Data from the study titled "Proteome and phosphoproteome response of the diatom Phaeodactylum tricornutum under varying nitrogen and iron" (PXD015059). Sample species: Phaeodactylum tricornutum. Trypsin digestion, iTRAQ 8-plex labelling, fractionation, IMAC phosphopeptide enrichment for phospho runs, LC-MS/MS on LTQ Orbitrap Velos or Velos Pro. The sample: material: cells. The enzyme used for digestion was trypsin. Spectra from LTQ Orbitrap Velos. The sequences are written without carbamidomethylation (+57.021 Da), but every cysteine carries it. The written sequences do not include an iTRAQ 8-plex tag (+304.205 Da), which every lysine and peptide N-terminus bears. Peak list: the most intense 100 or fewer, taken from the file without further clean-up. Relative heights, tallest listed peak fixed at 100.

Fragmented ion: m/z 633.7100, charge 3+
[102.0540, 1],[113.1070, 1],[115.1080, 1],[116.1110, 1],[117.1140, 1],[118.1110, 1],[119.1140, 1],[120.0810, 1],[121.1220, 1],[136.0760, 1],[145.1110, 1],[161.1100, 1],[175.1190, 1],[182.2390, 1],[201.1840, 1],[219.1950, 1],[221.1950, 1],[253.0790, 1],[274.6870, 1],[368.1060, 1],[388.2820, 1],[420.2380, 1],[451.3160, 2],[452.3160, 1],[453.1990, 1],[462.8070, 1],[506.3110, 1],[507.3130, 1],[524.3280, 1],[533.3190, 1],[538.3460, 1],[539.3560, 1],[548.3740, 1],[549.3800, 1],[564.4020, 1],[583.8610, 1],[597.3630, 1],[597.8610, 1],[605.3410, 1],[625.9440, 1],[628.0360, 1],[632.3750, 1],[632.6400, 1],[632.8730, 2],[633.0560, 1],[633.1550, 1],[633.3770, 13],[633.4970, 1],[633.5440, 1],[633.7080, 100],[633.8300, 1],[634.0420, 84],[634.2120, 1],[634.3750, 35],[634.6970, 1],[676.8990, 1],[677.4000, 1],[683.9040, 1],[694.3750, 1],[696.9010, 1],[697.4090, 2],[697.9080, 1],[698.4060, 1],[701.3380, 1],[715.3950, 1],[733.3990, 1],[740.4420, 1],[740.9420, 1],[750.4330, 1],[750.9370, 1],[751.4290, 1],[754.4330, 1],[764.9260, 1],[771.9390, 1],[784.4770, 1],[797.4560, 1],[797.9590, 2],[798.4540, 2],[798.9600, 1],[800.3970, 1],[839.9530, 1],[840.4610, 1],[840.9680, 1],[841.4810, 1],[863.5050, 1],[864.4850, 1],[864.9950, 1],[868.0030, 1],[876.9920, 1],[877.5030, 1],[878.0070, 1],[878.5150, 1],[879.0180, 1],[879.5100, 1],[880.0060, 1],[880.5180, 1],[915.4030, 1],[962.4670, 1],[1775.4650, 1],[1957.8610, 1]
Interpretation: DIAEIKDFIAR
Match probability: 90%
Formula: C72[13C]14H143N21[15N]2O24; Calculated monoisotopic mass: 1898.1087 Da; Precursor error: -0.3 ppm; Explained intensity: 83%; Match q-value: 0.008; Source protein: ABC transporter domain-containing protein (PTTT1_LOCUS1340, A0A8J9X2D8); Location: 75-85; Precursor neutral mass: 1898.108 Da
What each peak is: 175.1190 (y1), 506.3110 (y4), 583.8610 (y7²⁺), 683.9040 (y9²⁺), 740.4420 (y10²⁺), 420.2380 (b1), 533.3190 (b2), 733.3990 (b4), 697.4090 (b7²⁺), 715.3950 (b4-H2O), 628.0360 (prec-NH3³⁺), 633.7080 (prec³⁺), 102.0540 (E immonium), 113.1070 (tag reporter), 115.1080 (tag reporter), 116.1110 (tag reporter), 117.1140 (tag reporter), 118.1110 (tag reporter), 119.1140 (tag reporter), 121.1220 (tag reporter), 507.3130 (y4 M+1), 634.0420 (prec³⁺ M+1), 634.3750 (prec³⁺ M+2), 697.9080 (b7²⁺ M+1), 698.4060 (b7²⁺ M+2), 740.9420 (y10²⁺ M+1)